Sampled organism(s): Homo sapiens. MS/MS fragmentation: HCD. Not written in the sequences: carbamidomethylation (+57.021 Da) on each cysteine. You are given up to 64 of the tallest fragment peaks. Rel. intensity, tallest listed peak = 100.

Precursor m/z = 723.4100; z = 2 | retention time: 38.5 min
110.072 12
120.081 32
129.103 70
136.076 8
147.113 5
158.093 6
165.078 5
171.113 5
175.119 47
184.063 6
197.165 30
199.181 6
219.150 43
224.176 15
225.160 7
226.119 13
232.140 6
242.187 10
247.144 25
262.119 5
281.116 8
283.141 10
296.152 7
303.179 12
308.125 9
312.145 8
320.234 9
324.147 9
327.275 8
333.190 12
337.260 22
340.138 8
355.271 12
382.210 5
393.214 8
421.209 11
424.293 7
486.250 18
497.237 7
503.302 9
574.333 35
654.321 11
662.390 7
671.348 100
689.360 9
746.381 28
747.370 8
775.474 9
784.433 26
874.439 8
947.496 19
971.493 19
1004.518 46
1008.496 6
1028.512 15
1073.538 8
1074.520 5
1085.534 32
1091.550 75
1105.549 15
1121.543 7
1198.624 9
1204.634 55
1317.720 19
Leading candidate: KLLSGYLPANVDR, almost certain, 99%
Modified residues: none
Calculated mass: 1444.8038 Da
From protein: TBC1 domain family member 22A (TBC1D22A, Q8WUA7)
Taxon: Homo sapiens
Peak labels:
110.072 12 unassigned
120.081 32 unassigned
129.103 70 unassigned
136.076 8 Imm-Y
147.113 5 unassigned
158.093 6 y1-NH3
165.078 5 unassigned
171.113 5 unassigned
175.119 47 y1
184.063 6 unassigned
197.165 30 unassigned
199.181 6 unassigned
219.150 43 unassigned
224.176 15 b2-H2O
225.160 7 b2-NH3
226.119 13 unassigned
232.140 6 unassigned
242.187 10 b2
247.144 25 unassigned
262.119 5 unassigned
281.116 8 unassigned
283.141 10 PAN internal
296.152 7 unassigned
303.179 12 unassigned
308.125 9 SGY internal
312.145 8 unassigned
320.234 9 unassigned
324.147 9 unassigned
327.275 8 a3
333.190 12 unassigned
337.260 22 b3-H2O
340.138 8 unassigned
355.271 12 b3
382.210 5 PANV internal
393.214 8 unassigned
421.209 11 LSGY internal
424.293 7 b4-H2O
486.250 18 unassigned
497.237 7 PANVD internal
503.302 9 unassigned
574.333 35 unassigned
654.321 11 y6-NH3
662.390 7 b6
671.348 100 y6
689.360 9 unassigned
746.381 28 unassigned
747.370 8 unassigned
775.474 9 b7
784.433 26 y7
874.439 8 unassigned
947.496 19 y8
971.493 19 unassigned
1004.518 46 y9
1008.496 6 unassigned
1028.512 15 unassigned
1073.538 8 y10-H2O
1074.520 5 y10-NH3
1085.534 32 unassigned
1091.550 75 y10
1105.549 15 unassigned
1121.543 7 unassigned
1198.624 9 unassigned
1204.634 55 y11
1317.720 19 y12